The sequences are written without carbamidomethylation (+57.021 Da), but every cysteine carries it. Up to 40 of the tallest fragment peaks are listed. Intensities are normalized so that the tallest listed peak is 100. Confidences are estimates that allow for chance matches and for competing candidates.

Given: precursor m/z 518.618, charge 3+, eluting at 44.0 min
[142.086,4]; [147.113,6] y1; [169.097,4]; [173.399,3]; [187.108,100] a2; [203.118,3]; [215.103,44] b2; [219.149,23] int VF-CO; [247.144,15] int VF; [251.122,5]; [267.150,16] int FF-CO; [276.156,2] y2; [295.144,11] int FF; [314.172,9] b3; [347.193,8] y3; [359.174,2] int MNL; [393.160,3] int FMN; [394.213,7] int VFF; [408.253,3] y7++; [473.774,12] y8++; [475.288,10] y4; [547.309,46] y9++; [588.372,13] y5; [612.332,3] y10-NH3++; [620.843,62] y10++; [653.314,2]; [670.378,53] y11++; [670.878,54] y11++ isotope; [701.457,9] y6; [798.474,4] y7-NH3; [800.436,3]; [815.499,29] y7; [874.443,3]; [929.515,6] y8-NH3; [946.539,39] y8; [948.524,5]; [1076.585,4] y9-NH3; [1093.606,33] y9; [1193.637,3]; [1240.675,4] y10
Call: DVVFFMNLLKAEK (99%)
PTMs: none
Chemical formula: C73H116N16O19S
Calculated mass: 1552.8323 Da
Cleavages seen: 11 of 12
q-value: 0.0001
Protein match: Bacterial extracellular solute-binding protein (FEAC_09250, A0A0D8FVB3)
Neutral mass: 1552.832 Da
Stretches of unproven order: D1-V2

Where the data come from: Species: Ferrimicrobium acidiphilum DSM 19497. The sample: run type: fraction series; strain: DSM 19497; material: cells; fraction: basic reverse phase fraction 06. The protease used was trypsin. Precursors were fragmented using HCD; instrument: Orbitrap Fusion.